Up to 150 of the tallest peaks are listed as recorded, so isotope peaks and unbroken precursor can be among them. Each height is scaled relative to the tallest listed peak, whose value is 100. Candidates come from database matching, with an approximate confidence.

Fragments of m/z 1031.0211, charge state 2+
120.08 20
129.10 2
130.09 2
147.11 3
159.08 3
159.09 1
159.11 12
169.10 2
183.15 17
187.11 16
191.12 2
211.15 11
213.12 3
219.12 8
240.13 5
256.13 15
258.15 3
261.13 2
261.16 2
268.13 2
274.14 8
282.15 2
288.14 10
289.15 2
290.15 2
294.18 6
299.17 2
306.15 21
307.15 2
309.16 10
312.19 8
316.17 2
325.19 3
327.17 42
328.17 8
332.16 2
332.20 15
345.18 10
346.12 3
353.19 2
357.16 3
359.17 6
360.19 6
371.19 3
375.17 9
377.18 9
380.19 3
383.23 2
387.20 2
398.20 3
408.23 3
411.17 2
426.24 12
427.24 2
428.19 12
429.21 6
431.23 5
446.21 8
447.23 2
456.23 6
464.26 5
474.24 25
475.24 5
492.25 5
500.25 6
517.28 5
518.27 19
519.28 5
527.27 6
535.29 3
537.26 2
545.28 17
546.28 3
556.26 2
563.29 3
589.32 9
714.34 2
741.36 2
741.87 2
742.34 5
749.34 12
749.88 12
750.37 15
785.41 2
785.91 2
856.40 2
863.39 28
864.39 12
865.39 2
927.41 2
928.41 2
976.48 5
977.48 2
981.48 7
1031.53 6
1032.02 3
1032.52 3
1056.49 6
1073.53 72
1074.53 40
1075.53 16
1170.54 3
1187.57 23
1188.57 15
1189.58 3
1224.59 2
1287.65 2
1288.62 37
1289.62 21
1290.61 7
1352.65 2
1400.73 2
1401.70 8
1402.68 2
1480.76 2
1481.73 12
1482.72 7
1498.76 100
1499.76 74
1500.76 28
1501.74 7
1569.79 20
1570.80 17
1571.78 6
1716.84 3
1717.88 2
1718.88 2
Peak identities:
120.08 → immonium F
129.10 → y1-18
130.09 → y1-17
147.11 → y1
159.08 → int. SA
159.09 → immonium W
159.11 → a2
169.10 → b2-18
183.15 → int. PI-28
187.11 → b2
191.12 → int. AF-28
211.15 → int. PI
219.12 → int. AF
256.13 → b3-18
258.15 → y2-17
274.14 → b3
288.14 → int. SAF-18
290.15 → int. AFA
294.18 → int. PIT-18
306.15 → int. SAF
307.15 → int. SAF isotope
312.19 → int. PIT
316.17 → int. FAP
325.19 → int. NPI
327.17 → b4-18
328.17 → b4-18 isotope
332.20 → y3
345.18 → b4
346.12 → int. NC(cam)A
383.23 → int. APIT
387.20 → int. AFAP
426.24 → int. PITN
427.24 → int. PITN isotope
464.26 → a5
474.24 → b5-18
475.24 → b5-18 isotope
492.25 → b5
518.27 → y4
519.28 → y4 isotope
535.29 → a6
537.26 → y9^2+
545.28 → b6-18
546.28 → b6-18 isotope
556.26 → int. PINC(cam)A
563.29 → b6
589.32 → y5
741.36 → y13-17^2+
741.87 → y13-17^2+ isotope
742.34 → int. PINC(cam)AW
749.34 → y6
749.88 → y13^2+
785.41 → y14^2+
785.91 → y14^2+ isotope
863.39 → y7
864.39 → y7 isotope
865.39 → y7 2nd isotope
976.48 → y8
977.48 → y8 isotope
1056.49 → y9-17
1073.53 → y9
1074.53 → y9 isotope
1075.53 → y9 2nd isotope
1170.54 → y10-17
1187.57 → y10
1188.57 → y10 isotope
1189.58 → y10 2nd isotope
1288.62 → y11
1289.62 → y11 isotope
1401.70 → y12
1480.76 → y13-18
1481.73 → y13-17
1482.72 → y13-17 isotope
1498.76 → y13
1499.76 → y13 isotope
1500.76 → y13 2nd isotope
1569.79 → y14
1570.80 → y14 isotope
1716.84 → y15
Call: SVSAFAPITNPINC(cam)AWGQK (prob. 0.99)
PTMs: carbamidomethylation on C14
Molecular formula: C92H141N25O27S
Explained intensity: 82%
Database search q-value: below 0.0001
Precursor neutral mass: 2060.028 Da

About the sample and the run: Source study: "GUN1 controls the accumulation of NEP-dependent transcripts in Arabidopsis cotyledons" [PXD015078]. Sample from Arabidopsis thaliana. Conditions of this sample: strain: Col-0; genotype: wild type; material: seedlings (cotyledons); treatment: lincomycin; time: 6 days after sowing; extract: soluble protein fraction. Digest: trypsin. The data come from Q Exactive.